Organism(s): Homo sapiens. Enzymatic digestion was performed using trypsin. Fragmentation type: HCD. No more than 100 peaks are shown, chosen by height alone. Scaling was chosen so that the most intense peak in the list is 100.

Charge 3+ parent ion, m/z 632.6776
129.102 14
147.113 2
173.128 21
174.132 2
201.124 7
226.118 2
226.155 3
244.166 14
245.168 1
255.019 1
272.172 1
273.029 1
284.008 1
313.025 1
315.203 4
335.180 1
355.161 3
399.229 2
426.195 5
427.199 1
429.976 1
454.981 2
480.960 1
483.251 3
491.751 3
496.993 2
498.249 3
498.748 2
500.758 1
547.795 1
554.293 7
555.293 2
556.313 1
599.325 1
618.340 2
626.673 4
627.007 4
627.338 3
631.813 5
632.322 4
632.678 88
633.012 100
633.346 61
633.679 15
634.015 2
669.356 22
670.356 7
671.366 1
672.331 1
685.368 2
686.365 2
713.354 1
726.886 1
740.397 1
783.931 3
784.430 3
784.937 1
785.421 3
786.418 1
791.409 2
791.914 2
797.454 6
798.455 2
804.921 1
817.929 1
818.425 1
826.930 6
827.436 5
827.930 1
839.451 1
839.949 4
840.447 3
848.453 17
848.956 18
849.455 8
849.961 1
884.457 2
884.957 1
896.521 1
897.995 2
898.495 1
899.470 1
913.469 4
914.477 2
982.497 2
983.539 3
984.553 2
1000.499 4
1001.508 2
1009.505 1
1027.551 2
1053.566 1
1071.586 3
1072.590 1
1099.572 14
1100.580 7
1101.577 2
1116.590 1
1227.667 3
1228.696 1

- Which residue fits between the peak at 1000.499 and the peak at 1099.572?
  A gap of 99.073 fits valine (V), residue mass 99.068.

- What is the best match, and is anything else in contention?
  1) TVEGRELQSVKPQEAPK - firm, 99%

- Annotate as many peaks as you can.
  129.102 [y1-H2O]; 147.113 [y1]; 173.128 [a2]; 174.132 [a2 iso1]; 201.124 [b2]; 226.118 [internal PQ]; 226.155 [y2-H2O]; 244.166 [y2]; 245.168 [y2 iso1]; 315.203 [y3]; 335.180 [y6++]; 355.161 [internal PQE]; 399.229 [y7++]; 426.195 [internal PQEA]; 427.199 [internal PQEA iso1]; 491.751 [b9-H2O++]; 500.758 [b9++]; 547.795 [y10-NH3++]; 554.293 [y5-H2O]; 555.293 [y5-H2O iso1]; 556.313 [y10++]; 626.673 [parent-H2O+++]; 627.007 [parent-H2O+++ iso1]; 627.338 [parent-H2O+++ iso2]; 632.678 [parent+++]; 633.012 [parent+++ iso1]; 633.346 [parent+++ iso2]; 633.679 [parent+++ iso3]; 669.356 [y6]; 670.356 [y6 iso1]; 672.331 [b6]; 726.886 [b13++]; 783.931 [y14++]; 784.430 [y14++ iso1]; 784.937 [y14++ iso2]; 785.421 [b7]; 786.418 [b7 iso1]; 791.409 [b14++]; 791.914 [b14++ iso1]; 797.454 [y7]; 798.455 [y7 iso1]; 817.929 [b15-H2O++]; 818.425 [b15-NH3++]; 826.930 [b15++]; 827.436 [b15++ iso1]; 827.930 [b15++ iso2]; 839.451 [y15-H2O++]; 839.949 [y15-NH3++]; 840.447 [y15-NH3++ iso1]; 848.453 [y15++]; 848.956 [y15++ iso1]; 849.455 [y15++ iso2]; 849.961 [y15++ iso3]; 896.521 [y8]; 897.995 [y16++]; 898.495 [y16++ iso1]; 913.469 [b8]; 914.477 [b8 iso1]; 982.497 [b9-H2O]; 983.539 [y9]; 1000.499 [b9]; 1001.508 [b9 iso1]; 1099.572 [b10]; 1100.580 [b10 iso1]; 1101.577 [b10 iso2]; 1227.667 [b11]